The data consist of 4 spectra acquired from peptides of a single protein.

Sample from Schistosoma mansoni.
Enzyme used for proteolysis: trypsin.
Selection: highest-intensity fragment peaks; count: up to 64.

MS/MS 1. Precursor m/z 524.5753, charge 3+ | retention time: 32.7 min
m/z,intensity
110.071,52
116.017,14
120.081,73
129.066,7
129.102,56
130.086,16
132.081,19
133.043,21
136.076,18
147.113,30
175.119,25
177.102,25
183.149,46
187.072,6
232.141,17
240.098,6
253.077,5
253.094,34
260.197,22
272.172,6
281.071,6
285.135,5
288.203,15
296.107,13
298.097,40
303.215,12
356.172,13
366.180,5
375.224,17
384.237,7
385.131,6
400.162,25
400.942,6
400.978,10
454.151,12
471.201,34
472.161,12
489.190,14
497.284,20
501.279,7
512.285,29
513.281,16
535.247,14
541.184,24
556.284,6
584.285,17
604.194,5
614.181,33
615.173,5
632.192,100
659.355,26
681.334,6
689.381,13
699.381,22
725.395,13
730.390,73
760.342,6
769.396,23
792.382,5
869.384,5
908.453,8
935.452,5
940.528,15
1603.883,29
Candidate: C[Carbamidomethyl]HSSC[Carbamidomethyl]PIAFHDLK 99%
Annotation: imm(H) 110.071, imm(F) 120.081, y1-H2O 129.102, y1-NH3 130.086, a1 133.043, y1 147.113, internal HD 253.094, y2 260.197, internal FH 285.135, b2 298.097, internal AFH 356.172, internal HDL 366.180, y3 375.224, b3 385.131, internal FHD 400.162, b4-H2O 454.151, internal AFHD 471.201, b4 472.161, y4 512.285, a5 604.194, b5-H2O 614.181, b5 632.192, y5 659.355, internal PIAFHD 681.334, y6 730.390, y8 940.528
Probable co-eluting peptide: RQVEQQLNESLVK (3+), giving b3 384.237, b4 513.281, y6 689.381, b6 769.396

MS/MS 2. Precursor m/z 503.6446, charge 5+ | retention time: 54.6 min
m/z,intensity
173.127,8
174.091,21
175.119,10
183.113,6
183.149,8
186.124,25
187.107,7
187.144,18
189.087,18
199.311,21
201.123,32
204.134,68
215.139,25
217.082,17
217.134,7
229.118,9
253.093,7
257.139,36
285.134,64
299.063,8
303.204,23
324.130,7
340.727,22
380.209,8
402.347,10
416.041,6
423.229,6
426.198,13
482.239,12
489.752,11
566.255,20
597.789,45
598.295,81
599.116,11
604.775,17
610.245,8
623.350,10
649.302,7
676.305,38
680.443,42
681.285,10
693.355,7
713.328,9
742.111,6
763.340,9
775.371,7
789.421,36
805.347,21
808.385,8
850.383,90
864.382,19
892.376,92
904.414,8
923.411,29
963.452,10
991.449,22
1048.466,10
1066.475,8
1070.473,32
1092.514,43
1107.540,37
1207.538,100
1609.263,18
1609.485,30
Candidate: HFLEAHDLEDISEERFNEVGK 99%
Annotation: internal IS-CO 173.127, internal IS-H2O 183.113, y2-H2O 186.124, y2-NH3 187.107, internal SE-CO 189.087, internal IS 201.123, y2 204.134, internal SE 217.082, internal DL 229.118, internal HD 253.093, a2 257.139, b2 285.134, y3 303.204, internal AHD 324.130, b3-H2O 380.209, b8++ 482.239, y8++ 489.752, y10++ 597.789, b5 598.295, y6 693.355, b7 850.383, b9 1092.514, y9 1107.540, b10 1207.538

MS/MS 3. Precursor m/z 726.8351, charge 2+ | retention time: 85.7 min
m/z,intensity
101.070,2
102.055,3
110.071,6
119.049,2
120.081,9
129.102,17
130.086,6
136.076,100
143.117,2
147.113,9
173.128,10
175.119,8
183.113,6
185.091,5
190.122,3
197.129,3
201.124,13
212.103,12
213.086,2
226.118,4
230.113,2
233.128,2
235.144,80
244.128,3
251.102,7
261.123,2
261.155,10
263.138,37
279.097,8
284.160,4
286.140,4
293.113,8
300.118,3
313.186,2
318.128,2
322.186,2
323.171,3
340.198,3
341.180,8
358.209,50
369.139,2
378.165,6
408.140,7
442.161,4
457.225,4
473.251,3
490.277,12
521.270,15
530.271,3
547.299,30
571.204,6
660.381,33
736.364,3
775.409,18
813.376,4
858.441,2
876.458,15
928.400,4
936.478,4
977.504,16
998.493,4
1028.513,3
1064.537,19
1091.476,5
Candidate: YVVYDYEYPNK 99%
Annotation: imm(E) 102.055, y1-H2O 129.102, y1-NH3 130.086, imm(Y) 136.076, y1 147.113, internal PN 212.103, internal YP-CO 233.128, a2 235.144, y2-NH3 244.128, internal YD-CO 251.102, internal YP 261.123, y2 261.155, b2 263.138, internal YD 279.097, internal YE 293.113, y3-H2O 340.198, y3-NH3 341.180, y3 358.209, internal VYD 378.165, internal DYE 408.140, internal YDY 442.161, y4 521.270, internal YDYE 571.204, y6 813.376, y7 928.400

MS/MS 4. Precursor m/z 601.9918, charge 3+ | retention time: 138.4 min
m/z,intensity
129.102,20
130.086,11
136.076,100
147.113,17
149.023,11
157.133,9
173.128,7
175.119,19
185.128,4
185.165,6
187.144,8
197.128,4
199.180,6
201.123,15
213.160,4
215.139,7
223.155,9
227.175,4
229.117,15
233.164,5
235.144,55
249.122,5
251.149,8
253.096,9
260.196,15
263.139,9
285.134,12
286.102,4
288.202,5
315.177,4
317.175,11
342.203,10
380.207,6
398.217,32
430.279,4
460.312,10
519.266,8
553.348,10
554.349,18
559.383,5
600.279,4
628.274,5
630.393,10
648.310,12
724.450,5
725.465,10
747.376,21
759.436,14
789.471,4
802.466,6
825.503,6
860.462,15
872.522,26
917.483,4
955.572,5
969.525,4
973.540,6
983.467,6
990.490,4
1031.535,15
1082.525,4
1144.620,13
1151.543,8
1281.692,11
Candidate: YVLFHINDGGEVSILK 99%
Annotation: y1-H2O 129.102, y1-NH3 130.086, imm(Y) 136.076, y1 147.113, y3++ 187.144, a2 235.144, y2 260.196, b2 263.139, internal LFH 398.217, y4 460.312, y5 559.383, y8 802.466, y10 1031.535, y11 1144.620

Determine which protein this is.
Putative actin-depolymerizing factor (G4VGX1).

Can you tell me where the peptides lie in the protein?
CHSSCPIAFHDLK (7-19), YVLFHINDGGEVSILK (26-41), YVVYDYEYPNK (67-77), HFLEAHDLEDISEERFNEVGK (115-135).

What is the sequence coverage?
61 of its 140 residues (44%).